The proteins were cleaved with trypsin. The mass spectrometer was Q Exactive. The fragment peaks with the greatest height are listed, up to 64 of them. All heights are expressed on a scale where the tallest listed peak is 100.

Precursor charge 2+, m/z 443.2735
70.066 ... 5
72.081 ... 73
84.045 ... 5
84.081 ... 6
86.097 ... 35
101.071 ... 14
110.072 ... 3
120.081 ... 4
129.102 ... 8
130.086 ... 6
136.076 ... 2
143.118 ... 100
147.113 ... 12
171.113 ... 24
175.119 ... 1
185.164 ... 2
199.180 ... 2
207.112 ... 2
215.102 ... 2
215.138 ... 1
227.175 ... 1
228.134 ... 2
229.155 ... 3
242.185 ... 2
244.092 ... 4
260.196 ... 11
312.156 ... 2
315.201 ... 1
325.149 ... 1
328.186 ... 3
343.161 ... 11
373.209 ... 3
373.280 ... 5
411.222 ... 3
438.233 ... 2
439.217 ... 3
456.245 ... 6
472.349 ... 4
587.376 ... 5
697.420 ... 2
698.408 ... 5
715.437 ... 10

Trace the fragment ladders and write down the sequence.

Precursor m/z 443.2735 at 2+ works out to 884.532 Da neutral mass.

y series (read from the C-terminus; start 19.018, water plus a proton):
y1 147.113: +128.095 = K
y2 260.196: +113.083 = L/I
y3 373.280: +113.084 = L/I
y4 472.349: +99.069 = V
y5 587.376: +115.027 = D
y6 715.437: +128.061 = Q
From the last y ion to the intact peptide (MH+): 170.10 = a mass that would fit A + V, or G + L/I

These steps get as far as {170.10}QDVLLK, leaving the gaps open. Mass does not tell L from I, so L stands for either.

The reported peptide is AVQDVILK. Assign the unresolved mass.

170.10: AV, 170.106 by calculation
Peptide mass: 884.533 Da (calculated).

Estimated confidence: 99%
Fragment annotation: {"y1": 147.113, "y2": 260.196, "y3": 373.280, "y4": 472.349, "y5": 587.376, "y6": 715.437, "b2": 171.113, "y1-H2O": 129.102, "y1-NH3": 130.086, "y2-H2O": 242.185, "y6-H2O": 697.420, "y6-NH3": 698.408, "a2": 143.118, "int IL-CO": 199.180, "int DV": 215.102, "int IL": 227.175, "int VQ": 228.134, "int QD": 244.092, "int DVI": 328.186, "int VQD": 343.161, "int QDVI": 456.245, "immonium V": 72.081, "immonium Q-NH3": 84.045, "immonium K-NH3": 84.081, "immonium L/I": 86.097, "immonium Q": 101.071}